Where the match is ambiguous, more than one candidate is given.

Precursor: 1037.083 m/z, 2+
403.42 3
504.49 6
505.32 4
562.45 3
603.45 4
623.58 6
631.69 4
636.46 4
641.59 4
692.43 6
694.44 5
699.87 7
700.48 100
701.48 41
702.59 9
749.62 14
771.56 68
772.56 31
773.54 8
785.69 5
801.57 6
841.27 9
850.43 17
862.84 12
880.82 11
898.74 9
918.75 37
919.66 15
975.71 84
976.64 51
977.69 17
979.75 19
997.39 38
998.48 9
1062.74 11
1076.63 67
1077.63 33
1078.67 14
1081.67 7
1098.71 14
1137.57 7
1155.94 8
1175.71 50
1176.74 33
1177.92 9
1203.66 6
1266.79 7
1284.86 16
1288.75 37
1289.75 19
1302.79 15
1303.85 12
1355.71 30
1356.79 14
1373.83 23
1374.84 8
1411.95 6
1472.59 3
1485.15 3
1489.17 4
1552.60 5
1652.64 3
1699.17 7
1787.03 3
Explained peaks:
y3+ +DIR	403.42
y4+ +T	504.49
y5+ +V	603.45
y6+ +P	700.48
y7+ +A	771.56
y8+ +F	918.75
y9+ +G	975.71
y10+ +T	1076.63
y11+ +V	1175.71
y12+ +I	1288.75
y15++ +LSL	801.57
y16+ +P	1699.17
y16++	850.43
b9+	898.74
b11+ +VT	1098.71
b13+ +GF	1302.79
b14+ +A	1373.83
y13-H2O++	692.43
y16-H2O++	841.27
b10-H2O+	979.75
b11-NH3+	1081.67
b12-H2O+	1137.57
b13-H2O+	1284.86
y6+ M+1	701.48
y7+ M+1	772.56
y8+ M+1	919.66
y9+ M+1	976.64
y10+ M+1	1077.63
y11+ M+1	1176.74
y12+ M+1	1289.75
b13+ M+1	1303.85
b14+ M+1	1374.84
Top hit: SVTSPLSLIVTGFAPVTDIR - very strong, 99%
Intensity explained: 75% | Stretches of unproven order: S1-S4, L6-L8, D18-R20

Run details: Enzyme: trypsin. Measurements were performed with LTQ Orbitrap Velos as the instrument. MS2 resolution: low (0.5 m/z tolerance).